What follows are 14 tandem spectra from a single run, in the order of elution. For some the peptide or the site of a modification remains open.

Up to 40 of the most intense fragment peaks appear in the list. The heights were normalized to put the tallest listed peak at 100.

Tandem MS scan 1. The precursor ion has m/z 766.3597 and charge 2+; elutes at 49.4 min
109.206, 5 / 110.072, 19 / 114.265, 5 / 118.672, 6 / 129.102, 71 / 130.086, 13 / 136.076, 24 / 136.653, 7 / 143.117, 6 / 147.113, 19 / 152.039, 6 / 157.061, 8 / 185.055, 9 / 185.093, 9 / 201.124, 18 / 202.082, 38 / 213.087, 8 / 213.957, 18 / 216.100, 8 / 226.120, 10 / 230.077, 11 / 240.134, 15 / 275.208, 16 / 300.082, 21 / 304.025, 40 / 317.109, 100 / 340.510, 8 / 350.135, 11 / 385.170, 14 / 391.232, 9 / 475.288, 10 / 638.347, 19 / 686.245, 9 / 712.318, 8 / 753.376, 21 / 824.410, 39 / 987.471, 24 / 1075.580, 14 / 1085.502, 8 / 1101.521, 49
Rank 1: SNDINYADYAEKK with an M+1 precursor (confident, 99%)
Formula: C66H99N17O25
Cleavages seen: 10 of 12
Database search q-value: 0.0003
Ions assigned: 147.113 [y1 +K]; 275.208 [y2 +K]; 475.288 [y4 +AE]; 638.347 [y5 +Y]; 753.376 [y6 +D]; 824.410 [y7 +A]; 987.471 [y8 +Y]; 1101.521 [y9 +N]; 202.082 [b2 +SN]; 317.109 [b3 +D]; 129.102 [y1-H2O]; 130.086 [y1-NH3]; 185.055 [b2-NH3]; 300.082 [b3-NH3]; 230.077 [ND internal]; 350.135 [YAD internal]; 136.076 [imm. Y]

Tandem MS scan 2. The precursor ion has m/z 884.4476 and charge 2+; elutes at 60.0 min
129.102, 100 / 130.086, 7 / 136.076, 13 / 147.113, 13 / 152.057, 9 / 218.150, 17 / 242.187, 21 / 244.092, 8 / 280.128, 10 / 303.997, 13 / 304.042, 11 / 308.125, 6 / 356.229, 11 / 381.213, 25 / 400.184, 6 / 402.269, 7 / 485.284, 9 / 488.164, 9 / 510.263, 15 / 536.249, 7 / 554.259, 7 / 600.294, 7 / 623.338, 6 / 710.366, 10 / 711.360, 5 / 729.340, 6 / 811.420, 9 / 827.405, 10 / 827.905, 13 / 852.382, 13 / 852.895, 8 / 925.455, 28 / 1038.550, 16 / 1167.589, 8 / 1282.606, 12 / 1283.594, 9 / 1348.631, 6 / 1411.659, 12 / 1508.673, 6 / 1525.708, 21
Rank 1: LKNEDEINTSLEYAK with an M+1 precursor (confident, 99%)
Formula: C76H123N19O29
Cleavages seen: 14 of 14
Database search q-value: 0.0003
Ions assigned: 147.113 [y1 +K]; 218.150 [y2 +A]; 381.213 [y3 +Y]; 510.263 [y4 +E]; 623.338 [y5 +L]; 710.366 [y6 +S]; 811.420 [y7 +T]; 925.455 [y8 +N]; 1038.550 [y9 +I]; 1167.589 [y10 +E]; 1282.606 [y11 +D]; 1411.659 [y12 +E]; 1525.708 [y13 +N]; 827.405 [y14 2+ +K]; 242.187 [b2 +LK]; 356.229 [b3 +N]; 600.294 [b5 +ED]; 729.340 [b6 +E]; 129.102 [y1-H2O]; 130.086 [y1-NH3]; 1508.673 [y13-NH3]; 244.092 [NE internal]; 488.164 [NEDE internal]; 136.076 [imm. Y]; 827.905 [y14 2+ M+1]

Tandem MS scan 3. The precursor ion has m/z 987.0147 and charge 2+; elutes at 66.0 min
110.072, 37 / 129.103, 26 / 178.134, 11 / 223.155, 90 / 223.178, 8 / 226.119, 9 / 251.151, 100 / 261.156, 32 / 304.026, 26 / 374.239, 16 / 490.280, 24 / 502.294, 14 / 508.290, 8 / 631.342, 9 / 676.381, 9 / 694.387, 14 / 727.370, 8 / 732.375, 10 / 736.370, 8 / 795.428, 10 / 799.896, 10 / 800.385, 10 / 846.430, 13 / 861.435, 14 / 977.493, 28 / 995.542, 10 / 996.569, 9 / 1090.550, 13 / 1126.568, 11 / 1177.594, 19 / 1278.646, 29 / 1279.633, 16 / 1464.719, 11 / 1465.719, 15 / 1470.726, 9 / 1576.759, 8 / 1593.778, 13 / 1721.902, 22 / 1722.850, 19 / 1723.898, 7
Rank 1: HLKESVTSLMNTEQINK with an M+1 precursor (confident, 99%)
Formula: C83H142N24O29S
Cleavages seen: 13 of 16
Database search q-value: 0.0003
Ions assigned: 261.156 [y2 +NK]; 374.239 [y3 +I]; 502.294 [y4 +Q]; 631.342 [y5 +E]; 732.375 [y6 +T]; 846.430 [y7 +N]; 1090.550 [y9 +LM]; 1177.594 [y10 +S]; 1278.646 [y11 +T]; 1464.719 [y13 +SV]; 1593.778 [y14 +E]; 1721.902 [y15 +K]; 861.435 [y15 2+]; 251.151 [b2 +HL]; 508.290 [b4 +KE]; 694.387 [b6 +SV]; 795.428 [b7 +T]; 995.542 [b9 +SL]; 1470.726 [b13]; 799.896 [b14 2+ +Q]; 129.103 [y1-H2O]; 1576.759 [y14-NH3]; 490.280 [b4-H2O]; 676.381 [b6-H2O]; 223.155 [a2]; 977.493 [p-H2O 2+]; 110.072 [imm. H]; 1465.719 [y13 M+1]

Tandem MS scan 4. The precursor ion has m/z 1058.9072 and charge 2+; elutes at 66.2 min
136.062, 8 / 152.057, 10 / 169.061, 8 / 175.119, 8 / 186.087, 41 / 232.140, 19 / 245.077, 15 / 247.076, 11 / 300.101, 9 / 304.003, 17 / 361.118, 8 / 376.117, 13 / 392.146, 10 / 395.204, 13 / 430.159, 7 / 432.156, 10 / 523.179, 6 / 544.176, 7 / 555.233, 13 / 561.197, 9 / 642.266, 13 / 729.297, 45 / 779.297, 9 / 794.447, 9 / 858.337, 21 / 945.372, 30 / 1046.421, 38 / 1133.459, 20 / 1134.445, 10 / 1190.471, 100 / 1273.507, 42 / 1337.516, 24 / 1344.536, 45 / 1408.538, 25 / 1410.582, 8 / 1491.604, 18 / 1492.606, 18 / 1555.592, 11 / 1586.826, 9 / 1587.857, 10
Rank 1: ANMDEFAM[Oxidation]GSTSESSC[Carbamidomethyl]YGR with an M+1 precursor (confident, 99%)
Formula: C83H126N24O35S3
Cleavages seen: 16 of 18
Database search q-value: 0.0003
Ions assigned: 175.119 [y1 +R]; 232.140 [y2 +G]; 395.204 [y3 +Y]; 555.233 [y4 +C[Carbamidomethyl]]; 642.266 [y5 +S]; 729.297 [y6 +S]; 858.337 [y7 +E]; 945.372 [y8 +S]; 1046.421 [y9 +T]; 1133.459 [y10 +S]; 1190.471 [y11 +G]; 1337.516 [y12 +M[Oxidation]]; 1408.538 [y13 +A]; 186.087 [b2 +AN]; 432.156 [b4 +MD]; 561.197 [b5 +E]; 779.297 [b7 +FA]; 1273.507 [y12-CH4SO]; 169.061 [b2-NH3]; 300.101 [b3-NH3]; 544.176 [b5-NH3]; 245.077 [DE internal]; 247.076 [MD internal]; 361.118 [NMD internal]; 376.117 [MDE internal]; 392.146 [DEF internal]

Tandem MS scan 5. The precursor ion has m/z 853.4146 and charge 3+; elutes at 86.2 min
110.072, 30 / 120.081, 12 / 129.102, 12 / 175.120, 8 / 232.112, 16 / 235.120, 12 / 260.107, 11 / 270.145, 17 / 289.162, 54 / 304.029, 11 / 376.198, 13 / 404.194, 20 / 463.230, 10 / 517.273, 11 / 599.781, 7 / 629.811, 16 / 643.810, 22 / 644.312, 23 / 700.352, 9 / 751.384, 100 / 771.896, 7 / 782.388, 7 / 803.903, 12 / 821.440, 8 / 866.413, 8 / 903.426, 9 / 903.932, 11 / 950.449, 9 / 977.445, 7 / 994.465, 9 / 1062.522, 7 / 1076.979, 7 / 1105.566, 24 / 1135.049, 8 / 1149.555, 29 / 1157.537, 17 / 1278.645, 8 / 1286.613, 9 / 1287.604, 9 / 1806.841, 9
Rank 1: SSLFNTDRIDHLYQDPHIDNR with an M+2 precursor (confident, 99%)
Formula: C110H166N34O37
Cleavages seen: 11 of 20
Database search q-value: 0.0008
Ions assigned: 175.120 [y1 +R]; 289.162 [y2 +N]; 404.194 [y3 +D]; 517.273 [y4 +I]; 751.384 [y6 +PH]; 376.198 [y6 2+]; 866.413 [y7 +D]; 994.465 [y8 +Q]; 1157.537 [y9 +Y]; 1135.049 [y18 2+]; 1149.555 [b10]; 1286.613 [b11 +H]; 643.810 [b11 2+]; 700.352 [b12 2+ +L]; 903.426 [b15 2+ +YQD]; 977.445 [y8-NH3]; 270.145 [b3-H2O]; 235.120 [PH internal]; 463.230 [DPHI internal]; 110.072 [imm. H]; 120.081 [imm. F]; 644.312 [b11 2+ M+1]; 903.932 [b15 2+ M+1]

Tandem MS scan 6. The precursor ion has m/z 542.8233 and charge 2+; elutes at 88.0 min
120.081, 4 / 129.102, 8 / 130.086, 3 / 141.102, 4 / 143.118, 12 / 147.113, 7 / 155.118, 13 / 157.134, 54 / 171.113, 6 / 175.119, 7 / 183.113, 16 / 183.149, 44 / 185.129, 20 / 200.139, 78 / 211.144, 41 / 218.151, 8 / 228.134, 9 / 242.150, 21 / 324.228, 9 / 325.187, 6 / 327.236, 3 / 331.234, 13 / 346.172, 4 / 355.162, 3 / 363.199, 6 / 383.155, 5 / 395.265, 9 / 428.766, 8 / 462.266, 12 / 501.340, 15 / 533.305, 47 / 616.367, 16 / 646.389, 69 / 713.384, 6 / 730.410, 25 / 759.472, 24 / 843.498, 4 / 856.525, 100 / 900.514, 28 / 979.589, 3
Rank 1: ALGLNN[Deamidated]GILAK (confident, 99%)
Formula: C48H85N13O15
Cleavages seen: 8 of 10
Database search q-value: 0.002
Ions assigned: 147.113 [y1 +K]; 218.151 [y2 +A]; 331.234 [y3 +L]; 501.340 [y5 +GI]; 616.367 [y6 +N[Deamidated]]; 730.410 [y7 +N]; 843.498 [y8 +L]; 900.514 [y9 +G]; 185.129 [b2 +AL]; 242.150 [b3 +G]; 129.102 [y1-H2O]; 130.086 [y1-NH3]; 200.139 [y2-H2O]; 713.384 [y7-NH3]; 157.134 [a2]

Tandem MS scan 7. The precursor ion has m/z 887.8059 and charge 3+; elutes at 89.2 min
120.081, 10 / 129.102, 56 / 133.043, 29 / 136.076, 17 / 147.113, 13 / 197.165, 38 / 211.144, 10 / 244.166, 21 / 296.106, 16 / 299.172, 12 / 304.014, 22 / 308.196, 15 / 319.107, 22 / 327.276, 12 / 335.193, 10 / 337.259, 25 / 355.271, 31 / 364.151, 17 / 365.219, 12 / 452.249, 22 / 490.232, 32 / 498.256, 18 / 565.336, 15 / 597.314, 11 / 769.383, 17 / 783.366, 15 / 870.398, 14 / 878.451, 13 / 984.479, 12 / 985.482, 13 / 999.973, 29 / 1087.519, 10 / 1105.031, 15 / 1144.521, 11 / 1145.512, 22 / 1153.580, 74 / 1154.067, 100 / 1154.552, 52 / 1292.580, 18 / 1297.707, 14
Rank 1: KLLPPLPQGASESKQNEYDISFAK with an M+1 precursor (fairly confident, 90%)
Formula: C120H190N30O38
Cleavages seen: 7 of 23
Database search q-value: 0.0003
Ions assigned: 147.113 [y1 +K]; 365.219 [y3 +FA]; 452.249 [y4 +S]; 565.336 [y5 +I]; 999.973 [y18 2+]; 1105.031 [y20 2+ +PL]; 1153.580 [y21 2+ +P]; 769.383 [y21 3+]; 355.271 [b3 +KLL]; 129.102 [y1-H2O]; 337.259 [b3-H2O]; 327.276 [a3]; 308.196 [LPP internal]; 120.081 [imm. F]; 136.076 [imm. Y]

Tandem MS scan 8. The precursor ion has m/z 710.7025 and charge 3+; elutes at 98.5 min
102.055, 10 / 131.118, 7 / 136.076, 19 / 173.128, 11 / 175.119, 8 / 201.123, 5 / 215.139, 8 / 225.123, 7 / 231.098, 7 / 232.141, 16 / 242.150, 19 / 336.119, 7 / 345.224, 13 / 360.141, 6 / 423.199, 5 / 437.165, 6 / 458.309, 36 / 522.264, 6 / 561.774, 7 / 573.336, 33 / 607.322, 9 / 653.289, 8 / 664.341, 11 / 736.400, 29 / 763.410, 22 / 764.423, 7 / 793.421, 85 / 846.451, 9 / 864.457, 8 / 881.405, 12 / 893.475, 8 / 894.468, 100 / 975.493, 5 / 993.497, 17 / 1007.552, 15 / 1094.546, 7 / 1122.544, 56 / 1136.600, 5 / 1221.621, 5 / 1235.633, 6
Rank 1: IQVEHGVTEEITGYDLIGR with an M+1 precursor (confident, 99%)
Formula: C93H149N25O32
Cleavages seen: 15 of 18
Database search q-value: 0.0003
Ions assigned: 175.119 [y1 +R]; 232.141 [y2 +G]; 345.224 [y3 +I]; 458.309 [y4 +L]; 573.336 [y5 +D]; 736.400 [y6 +Y]; 793.421 [y7 +G]; 894.468 [y8 +T]; 1007.552 [y9 +I]; 1136.600 [y10 +E]; 242.150 [b2 +IQ]; 607.322 [b5 +VEH]; 664.341 [b6 +G]; 763.410 [b7 +V]; 864.457 [b8 +T]; 993.497 [b9 +E]; 1122.544 [b10 +E]; 561.774 [b10 2+]; 1235.633 [b11 +I]; 225.123 [b2-NH3]; 846.451 [b8-H2O]; 975.493 [b9-H2O]; 1094.546 [a10]; 173.128 [VT-CO internal]; 201.123 [VT internal]; 215.139 [IT internal]; 231.098 [TE internal]; 336.119 [GYD internal]; 360.141 [TEE internal]; 423.199 [VEHG internal]; 437.165 [TGYD internal]; 102.055 [imm. E]; 136.076 [imm. Y]

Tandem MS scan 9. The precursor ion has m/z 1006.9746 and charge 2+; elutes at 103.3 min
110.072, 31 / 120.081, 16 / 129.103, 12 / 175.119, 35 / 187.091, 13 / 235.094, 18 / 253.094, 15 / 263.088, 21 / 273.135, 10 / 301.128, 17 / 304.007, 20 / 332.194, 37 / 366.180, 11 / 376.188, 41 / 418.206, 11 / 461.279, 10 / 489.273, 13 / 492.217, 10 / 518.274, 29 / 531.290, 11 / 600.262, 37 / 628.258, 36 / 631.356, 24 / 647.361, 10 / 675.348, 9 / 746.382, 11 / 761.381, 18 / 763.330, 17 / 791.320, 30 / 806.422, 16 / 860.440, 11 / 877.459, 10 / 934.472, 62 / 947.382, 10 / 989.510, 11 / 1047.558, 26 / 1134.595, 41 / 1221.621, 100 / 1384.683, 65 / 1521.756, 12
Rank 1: MMLDHYSSLGAFQLQDR with an M+1 precursor (confident, 99%)
Formula: C87H134N24O27S2
Cleavages seen: 12 of 16
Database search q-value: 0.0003
Ions assigned: 175.119 [y1 +R]; 418.206 [y3 +QD]; 531.290 [y4 +L]; 806.422 [y6 +FQ]; 877.459 [y7 +A]; 934.472 [y8 +G]; 1047.558 [y9 +L]; 1134.595 [y10 +S]; 1221.621 [y11 +S]; 1384.683 [y12 +Y]; 1521.756 [y13 +H]; 761.381 [y13 2+]; 263.088 [b2 +MM]; 628.258 [b5 +LDH]; 791.320 [b6 +Y]; 947.382 [b8-H2O]; 235.094 [a2]; 600.262 [a5]; 763.330 [a6]; 253.094 [DH internal]; 273.135 [HY-CO internal]; 301.128 [HY internal]; 110.072 [imm. H]; 120.081 [imm. F]

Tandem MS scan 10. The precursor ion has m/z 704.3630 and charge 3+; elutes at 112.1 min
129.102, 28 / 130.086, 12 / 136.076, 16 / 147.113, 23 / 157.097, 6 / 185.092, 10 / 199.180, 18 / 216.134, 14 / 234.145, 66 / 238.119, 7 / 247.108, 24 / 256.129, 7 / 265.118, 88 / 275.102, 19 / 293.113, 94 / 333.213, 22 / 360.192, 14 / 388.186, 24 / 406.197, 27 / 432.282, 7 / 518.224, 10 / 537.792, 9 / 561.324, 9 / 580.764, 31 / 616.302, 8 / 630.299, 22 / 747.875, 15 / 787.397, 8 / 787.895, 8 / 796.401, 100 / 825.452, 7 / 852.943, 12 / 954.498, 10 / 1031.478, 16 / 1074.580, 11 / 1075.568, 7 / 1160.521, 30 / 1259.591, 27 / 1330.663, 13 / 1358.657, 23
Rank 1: EYIIPSAFDERLDEVVSK with an M+1 precursor (confident, 99%)
Formula: C95H148N22O32
Cleavages seen: 10 of 17
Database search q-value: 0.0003
Ions assigned: 147.113 [y1 +K]; 234.145 [y2 +S]; 333.213 [y3 +V]; 432.282 [y4 +V]; 561.324 [y5 +E]; 1074.580 [y9]; 537.792 [y9 2+]; 747.875 [y13 2+]; 796.401 [y14 2+ +P]; 852.943 [y15 2+ +I]; 293.113 [b2 +EY]; 406.197 [b3 +I]; 129.102 [y1-H2O]; 130.086 [y1-NH3]; 216.134 [y2-H2O]; 787.397 [y14-H2O 2+]; 787.895 [y14-NH3 2+]; 275.102 [b2-H2O]; 388.186 [b3-H2O]; 265.118 [a2]; 157.097 [PS-CO internal]; 185.092 [PS internal]; 238.119 [PSA-H2O internal]; 256.129 [PSA internal]; 518.224 [PSAFD internal]; 136.076 [imm. Y]

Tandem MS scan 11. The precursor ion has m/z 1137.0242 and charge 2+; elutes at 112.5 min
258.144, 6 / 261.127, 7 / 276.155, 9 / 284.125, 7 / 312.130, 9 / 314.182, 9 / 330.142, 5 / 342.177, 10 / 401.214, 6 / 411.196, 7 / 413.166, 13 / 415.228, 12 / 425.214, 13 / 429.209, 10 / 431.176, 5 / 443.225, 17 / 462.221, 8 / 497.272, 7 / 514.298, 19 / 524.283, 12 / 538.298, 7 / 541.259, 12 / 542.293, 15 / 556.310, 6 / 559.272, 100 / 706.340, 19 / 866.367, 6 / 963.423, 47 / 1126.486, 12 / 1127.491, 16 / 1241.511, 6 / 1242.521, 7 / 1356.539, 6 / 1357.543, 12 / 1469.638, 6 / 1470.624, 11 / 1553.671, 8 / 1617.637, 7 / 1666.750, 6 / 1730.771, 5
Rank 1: VTGGGGIIM[Oxidation]LDDYPC[Carbamidomethyl]FPGEEK with an M+2 precursor (confident, 99%)
Formula: C99H151N23O34S2
Cleavages seen: 12 of 20
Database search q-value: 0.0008
Ions assigned: 276.155 [y2 +EK]; 462.221 [y4 +GE]; 559.272 [y5 +P]; 706.340 [y6 +F]; 866.367 [y7 +C[Carbamidomethyl]]; 963.423 [y8 +P]; 1126.486 [y9 +Y]; 1241.511 [y10 +D]; 1356.539 [y11 +D]; 258.144 [b3 +VTG]; 429.209 [b6 +GGG]; 542.293 [b7 +I]; 541.259 [y5-H2O]; 411.196 [b6-H2O]; 524.283 [b7-H2O]; 401.214 [a6]; 514.298 [a7]; 261.127 [IM[Oxidation] internal]; 284.125 [PGE internal]; 413.166 [PGEE internal]; 1127.491 [y9 M+1]; 1242.521 [y10 M+1]; 1357.543 [y11 M+1]

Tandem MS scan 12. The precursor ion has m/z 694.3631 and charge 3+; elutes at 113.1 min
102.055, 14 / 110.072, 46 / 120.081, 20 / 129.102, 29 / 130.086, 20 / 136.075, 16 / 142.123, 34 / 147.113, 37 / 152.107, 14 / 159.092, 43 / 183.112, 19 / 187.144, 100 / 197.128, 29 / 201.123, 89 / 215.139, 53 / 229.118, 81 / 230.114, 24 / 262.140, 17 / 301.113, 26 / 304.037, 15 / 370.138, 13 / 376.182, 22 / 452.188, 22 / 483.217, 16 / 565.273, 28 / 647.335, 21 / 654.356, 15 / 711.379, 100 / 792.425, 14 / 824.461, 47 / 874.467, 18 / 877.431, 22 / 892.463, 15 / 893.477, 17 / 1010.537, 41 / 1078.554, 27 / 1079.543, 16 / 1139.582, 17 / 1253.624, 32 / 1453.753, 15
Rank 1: LTIN[Deamidated]GQSLNEWLGGHEAIK (fairly confident, 95%)
Formula: C92H145N25O30
Cleavages seen: 10 of 18
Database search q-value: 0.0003
Ions assigned: 147.113 [y1 +K]; 654.356 [y6]; 711.379 [y7 +G]; 824.461 [y8 +L]; 1010.537 [y9 +W]; 1139.582 [y10 +E]; 1253.624 [y11 +N]; 1453.753 [y13 +SL]; 877.431 [y16 2+ +N[Deamidated]GQ]; 215.139 [b2 +LT]; 129.102 [y1-H2O]; 130.086 [y1-NH3]; 197.128 [b2-H2O]; 187.144 [a2]; 183.112 [SL-H2O internal]; 201.123 [SL internal]; 229.118 [IN[Deamidated] internal]; 301.113 [N[Deamidated]GQ internal]; 102.055 [imm. E]; 110.072 [imm. H]; 159.092 [imm. W]

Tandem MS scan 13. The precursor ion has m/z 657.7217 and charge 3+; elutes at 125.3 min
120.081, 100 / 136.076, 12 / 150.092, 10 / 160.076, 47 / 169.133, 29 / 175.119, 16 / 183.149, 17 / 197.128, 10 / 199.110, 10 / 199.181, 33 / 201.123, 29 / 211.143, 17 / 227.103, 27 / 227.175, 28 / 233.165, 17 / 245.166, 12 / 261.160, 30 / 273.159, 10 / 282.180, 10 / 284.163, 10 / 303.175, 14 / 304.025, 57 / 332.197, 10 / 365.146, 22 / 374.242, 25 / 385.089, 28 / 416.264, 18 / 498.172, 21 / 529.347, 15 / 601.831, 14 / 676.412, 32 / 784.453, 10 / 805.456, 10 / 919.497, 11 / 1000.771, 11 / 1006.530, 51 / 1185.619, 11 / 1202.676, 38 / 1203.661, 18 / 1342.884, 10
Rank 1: IIFLAPLPVSNEFLLQR with an M+1 precursor (confident, 99%)
Formula: C95H152N22O23
Cleavages seen: 11 of 16
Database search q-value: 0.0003
Ions assigned: 175.119 [y1 +R]; 303.175 [y2 +Q]; 416.264 [y3 +L]; 529.347 [y4 +L]; 676.412 [y5 +F]; 805.456 [y6 +E]; 919.497 [y7 +N]; 1006.530 [y8 +S]; 601.831 [y10 2+ +PV]; 227.175 [b2 +II]; 374.242 [b3 +F]; 1185.619 [y10-NH3]; 199.181 [a2]; 169.133 [PV-CO internal]; 183.149 [PL-CO internal]; 197.128 [PV internal]; 211.143 [PL internal]; 233.165 [IF-CO internal]; 261.160 [IF internal]; 282.180 [LAP internal]; 284.163 [PVS internal]; 332.197 [FLA internal]; 120.081 [imm. F]

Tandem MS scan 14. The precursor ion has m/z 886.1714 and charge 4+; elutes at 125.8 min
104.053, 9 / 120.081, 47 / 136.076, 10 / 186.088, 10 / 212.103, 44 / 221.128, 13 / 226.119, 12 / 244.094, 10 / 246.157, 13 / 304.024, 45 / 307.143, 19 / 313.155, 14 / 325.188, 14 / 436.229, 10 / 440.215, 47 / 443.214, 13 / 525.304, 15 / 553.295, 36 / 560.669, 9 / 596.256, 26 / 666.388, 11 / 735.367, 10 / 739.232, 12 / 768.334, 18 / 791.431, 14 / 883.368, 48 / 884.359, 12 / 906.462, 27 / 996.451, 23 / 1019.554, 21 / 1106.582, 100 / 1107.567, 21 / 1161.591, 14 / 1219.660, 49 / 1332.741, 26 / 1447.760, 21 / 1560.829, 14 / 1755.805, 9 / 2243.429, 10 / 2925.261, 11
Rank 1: ANESEVMNIIGDVSGKDVILVDDMIDTAGTMC[Carbamidomethyl]K with an M+1 precursor (tentative, 60%)
Ions assigned: 307.143 [y2 +C[Carbamidomethyl]K]; 596.256 [y5 +GTM]; 768.334 [y7 +TA]; 883.368 [y8 +D]; 996.451 [y9 +I]; 186.088 [b2 +AN]; 104.053 [imm. M]

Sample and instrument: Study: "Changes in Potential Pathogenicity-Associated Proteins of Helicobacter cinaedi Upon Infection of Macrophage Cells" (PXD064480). The sample was taken from Helicobacter cinaedi CCUG 18818 = ATCC BAA-847. Experimental condition: strain: ATCC BAA-847. The digest was prepared with trypsin. Source instrument: Q Exactive HF.